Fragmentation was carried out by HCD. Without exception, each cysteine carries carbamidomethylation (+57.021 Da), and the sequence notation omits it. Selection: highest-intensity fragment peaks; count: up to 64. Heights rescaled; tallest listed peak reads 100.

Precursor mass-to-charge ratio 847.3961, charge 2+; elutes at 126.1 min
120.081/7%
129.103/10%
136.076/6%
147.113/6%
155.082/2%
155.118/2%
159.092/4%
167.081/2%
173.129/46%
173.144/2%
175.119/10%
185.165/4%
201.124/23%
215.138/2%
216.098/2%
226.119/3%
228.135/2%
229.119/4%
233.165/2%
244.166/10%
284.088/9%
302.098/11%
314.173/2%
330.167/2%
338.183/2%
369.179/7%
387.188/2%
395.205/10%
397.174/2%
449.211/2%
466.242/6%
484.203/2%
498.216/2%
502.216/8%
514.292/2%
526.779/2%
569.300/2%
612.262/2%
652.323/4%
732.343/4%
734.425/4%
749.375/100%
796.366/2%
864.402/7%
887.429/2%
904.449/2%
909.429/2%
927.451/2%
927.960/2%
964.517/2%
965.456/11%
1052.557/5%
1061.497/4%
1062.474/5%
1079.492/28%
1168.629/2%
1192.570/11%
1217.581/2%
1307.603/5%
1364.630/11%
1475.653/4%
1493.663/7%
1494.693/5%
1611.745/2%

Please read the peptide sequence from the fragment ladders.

Given a precursor m/z of 847.3961 and a charge of 2+, the neutral mass equals 1692.778 Da.

y ladder, read from the C-terminal end, beginning with water plus a proton (19.018):
y1 175.119: +156.101 = R
y2 338.183: +163.064 = Y
y3 395.205: +57.022 = G
y4 466.242: +71.037 = A
y5 652.323: +186.081 = W
y6 749.375: +97.052 = P
y7 864.402: +115.027 = D
y8 965.456: +101.054 = T
y9 1079.492: +114.036 = N
y10 1192.570: +113.078 = L/I
y11 1307.603: +115.033 = D
y12 1364.630: +57.027 = G
y13 1493.663: +129.033 = E
The gap from the last y ion to the whole peptide (MH+) is 200.12, which corresponds to possibly L/I + S, or T + V

b ladder (N-terminus first), start = proton (1.007):
b2 201.124: +200.117 = possibly L/I + S, or T + V
b3 330.167: +129.043 = E
b4 387.188: +57.021 = G
b5 502.216: +115.028 = D

From these steps alone: {200.117}EGDLNTDPWAGYR. Leu and Ile weigh the same, so both are written L.

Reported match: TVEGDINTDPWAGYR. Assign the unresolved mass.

- TV: calculated 200.116, observed 200.117
Calculated mass 1692.774 Da; observed 1692.778 Da.

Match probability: 0.99
Peak assignments:
m/z 175.12: y1
m/z 338.18: y2
m/z 395.21: y3
m/z 466.24: y4
m/z 652.32: y5
m/z 749.38: y6
m/z 864.40: y7
m/z 965.46: y8
m/z 1079.49: y9
m/z 1192.57: y10
m/z 1307.60: y11
m/z 1364.63: y12
m/z 1493.66: y13
m/z 201.12: b2
m/z 330.17: b3
m/z 387.19: b4
m/z 502.22: b5
m/z 449.21: y4-NH3
m/z 732.34: y6-NH3
m/z 1062.47: y9-NH3
m/z 1475.65: y13-H2O
m/z 369.18: b4-H2O
m/z 484.20: b5-H2O
m/z 173.13: a2
m/z 216.10: int. NT
m/z 228.14: int. IN
m/z 229.12: int. VE
m/z 284.09: int. EGD-H2O
m/z 302.10: int. EGD
m/z 136.08: Y immonium
m/z 159.09: W immonium